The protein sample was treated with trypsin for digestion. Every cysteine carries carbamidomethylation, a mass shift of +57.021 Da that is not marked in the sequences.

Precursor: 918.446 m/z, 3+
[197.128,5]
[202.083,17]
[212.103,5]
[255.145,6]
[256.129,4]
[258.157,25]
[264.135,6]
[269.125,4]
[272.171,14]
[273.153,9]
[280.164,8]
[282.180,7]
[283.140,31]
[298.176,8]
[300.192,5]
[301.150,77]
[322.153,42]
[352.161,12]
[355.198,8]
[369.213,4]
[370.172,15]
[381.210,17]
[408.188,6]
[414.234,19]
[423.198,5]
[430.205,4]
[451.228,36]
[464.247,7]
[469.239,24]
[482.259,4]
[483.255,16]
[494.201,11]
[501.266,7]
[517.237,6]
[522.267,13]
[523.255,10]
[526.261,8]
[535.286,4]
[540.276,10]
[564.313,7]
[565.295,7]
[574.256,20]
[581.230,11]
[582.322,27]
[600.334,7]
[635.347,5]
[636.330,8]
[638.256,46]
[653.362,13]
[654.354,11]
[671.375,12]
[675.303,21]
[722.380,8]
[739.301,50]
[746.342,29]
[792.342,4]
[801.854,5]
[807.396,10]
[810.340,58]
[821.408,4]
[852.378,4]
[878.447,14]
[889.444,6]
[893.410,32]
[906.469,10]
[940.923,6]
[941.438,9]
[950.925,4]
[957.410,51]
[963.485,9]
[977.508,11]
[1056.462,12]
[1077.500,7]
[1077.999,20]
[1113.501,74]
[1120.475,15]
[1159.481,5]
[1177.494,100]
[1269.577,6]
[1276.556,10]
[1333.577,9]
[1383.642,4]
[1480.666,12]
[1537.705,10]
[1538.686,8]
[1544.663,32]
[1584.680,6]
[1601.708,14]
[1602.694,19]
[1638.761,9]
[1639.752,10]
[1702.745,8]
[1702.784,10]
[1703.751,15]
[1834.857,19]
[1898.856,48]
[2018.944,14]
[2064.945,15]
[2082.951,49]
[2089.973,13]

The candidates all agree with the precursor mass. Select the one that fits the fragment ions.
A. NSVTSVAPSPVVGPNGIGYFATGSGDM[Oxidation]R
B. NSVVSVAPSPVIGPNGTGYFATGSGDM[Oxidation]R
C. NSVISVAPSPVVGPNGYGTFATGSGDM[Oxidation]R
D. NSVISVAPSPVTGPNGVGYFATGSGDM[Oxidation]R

D fits best. The number of matched b and y ions is 11 for A, 11 for B, 17 for C and 23 for D.

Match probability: 0.99
Fragment matches:
1177.494	y11
301.150	b3
1113.501	y11-CH4SO
810.340	y8
957.410	y9
739.301	y7
2082.951	y21
1898.856	y19
638.256	y6
322.153	y2
1544.663	y15
893.410	y9-CH4SO
283.140	b3-H2O
746.342	y8-CH4SO
582.322	b6-H2O
258.157	y2-CH4SO
675.303	y7-CH4SO
574.256	y6-CH4SO
1834.857	y19-CH4SO
414.234	b4
202.083	b2
381.210	internal-PSPV
483.255	b5-H2O
370.172	internal-TGPN
2064.945	y21-H2O
1120.475	y10
1703.751	y17 isotope
2018.944	y21-CH4SO
1601.708	y16
653.362	b7-H2O
671.375	b7
581.230	y5
494.201	y4
1276.556	y12
1537.705	y16-CH4SO
273.153	a3
1333.577	y13
355.198	internal-SVAP
280.164	internal-PVT-H2O
1702.745	y17
298.176	internal-PVT
600.334	b6
501.266	b5
282.180	internal-SVI-H2O
1077.500	y22 2+
940.923	y19-H2O 2+
517.237	y5-CH4SO
1584.680	y16-NH3
1269.577	y13-CH4SO
197.128	internal-PV
300.192	internal-SVI
1159.481	y11-H2O
212.103	internal-PN
482.259	internal-PSPVT
256.129	internal-APS
269.125	internal-GPN
430.205	y4-CH4SO